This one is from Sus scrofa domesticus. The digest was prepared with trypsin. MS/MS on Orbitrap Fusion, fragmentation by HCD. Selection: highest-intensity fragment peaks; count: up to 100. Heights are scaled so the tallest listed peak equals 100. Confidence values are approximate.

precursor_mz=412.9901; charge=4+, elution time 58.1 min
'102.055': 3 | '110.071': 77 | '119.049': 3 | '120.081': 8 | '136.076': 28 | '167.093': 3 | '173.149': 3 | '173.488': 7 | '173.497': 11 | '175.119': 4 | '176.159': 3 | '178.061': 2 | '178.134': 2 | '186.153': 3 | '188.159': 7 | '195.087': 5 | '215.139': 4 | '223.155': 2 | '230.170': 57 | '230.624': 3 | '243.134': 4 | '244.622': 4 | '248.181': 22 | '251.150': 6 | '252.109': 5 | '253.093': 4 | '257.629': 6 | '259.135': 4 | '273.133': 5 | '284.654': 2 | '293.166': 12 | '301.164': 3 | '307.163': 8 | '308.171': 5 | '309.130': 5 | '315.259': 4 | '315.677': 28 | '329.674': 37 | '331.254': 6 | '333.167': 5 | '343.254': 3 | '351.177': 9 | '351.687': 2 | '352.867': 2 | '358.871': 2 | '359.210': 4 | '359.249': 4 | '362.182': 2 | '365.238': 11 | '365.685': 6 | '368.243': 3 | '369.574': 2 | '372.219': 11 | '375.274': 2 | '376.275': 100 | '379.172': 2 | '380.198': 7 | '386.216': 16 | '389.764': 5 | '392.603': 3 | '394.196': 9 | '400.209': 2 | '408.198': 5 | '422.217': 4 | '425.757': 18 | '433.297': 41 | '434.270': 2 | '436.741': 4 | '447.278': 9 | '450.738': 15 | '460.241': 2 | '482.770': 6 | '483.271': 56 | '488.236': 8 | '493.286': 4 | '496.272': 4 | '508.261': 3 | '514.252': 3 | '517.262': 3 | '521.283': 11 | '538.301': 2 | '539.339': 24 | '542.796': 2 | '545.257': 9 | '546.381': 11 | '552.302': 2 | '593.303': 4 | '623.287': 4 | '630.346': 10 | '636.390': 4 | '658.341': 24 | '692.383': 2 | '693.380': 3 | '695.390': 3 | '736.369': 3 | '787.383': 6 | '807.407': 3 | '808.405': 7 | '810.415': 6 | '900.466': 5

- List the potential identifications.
  #1 IGHNVHLELPYK[+229.1629], firm, 99%

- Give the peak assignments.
  376.275: y1; 539.339: y2; 636.390: y3; 308.171: b3; 422.217: b4; 521.283: b5; 658.341: b6; 329.674: b6²⁺; 386.216: b7²⁺; 900.466: b8; 450.738: b8²⁺; 359.249: y1-NH3; 493.286: a5; 630.346: a6; 309.130: int GHN; 351.177: int HNV; 408.198: int GHNV; 488.236: int HNVH; 102.055: immonium E; 110.071: immonium H; 136.076: immonium Y; 230.170: intact tag

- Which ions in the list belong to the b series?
  b3, b4, b5, b6, b7 and b8.

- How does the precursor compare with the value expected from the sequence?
  Theoretical m/z 412.9898; mass error +0.8 ppm.

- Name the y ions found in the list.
  y1, y2 and y3.